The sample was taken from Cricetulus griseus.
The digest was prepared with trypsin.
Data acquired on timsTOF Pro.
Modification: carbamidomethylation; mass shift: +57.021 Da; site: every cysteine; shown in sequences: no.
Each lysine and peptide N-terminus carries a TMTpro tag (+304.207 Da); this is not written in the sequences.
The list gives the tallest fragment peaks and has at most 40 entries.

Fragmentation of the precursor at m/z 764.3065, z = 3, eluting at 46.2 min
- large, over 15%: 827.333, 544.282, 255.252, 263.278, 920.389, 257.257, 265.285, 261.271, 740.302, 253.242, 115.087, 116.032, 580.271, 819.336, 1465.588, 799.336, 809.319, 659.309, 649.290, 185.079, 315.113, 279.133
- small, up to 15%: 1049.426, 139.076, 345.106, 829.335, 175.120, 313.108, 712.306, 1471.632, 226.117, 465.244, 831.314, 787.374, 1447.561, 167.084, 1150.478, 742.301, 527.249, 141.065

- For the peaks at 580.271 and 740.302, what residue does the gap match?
  The gap comes to 160.031. The residue that fits is cysteine (C) with carbamidomethylation, residue mass 160.031.

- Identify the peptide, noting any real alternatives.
  CDCSPCGTETCDPQSGR [99%]

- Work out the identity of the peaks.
  y1 175.12, y5 544.28, y6 659.31, y7 819.34, y8 920.39, y9 1049.43, y10 1150.48, b1 465.24, b2 580.27, b3 740.30, b4 827.33, y13-NH3 1447.56, b4-H2O 809.32, a3 712.31, a4 799.34, internal-PQ 226.12, internal-PCG 315.11

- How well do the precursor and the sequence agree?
  By calculation the m/z is 764.3087, which means an error of -2.9 ppm.

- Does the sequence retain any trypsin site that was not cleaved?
  None were missed.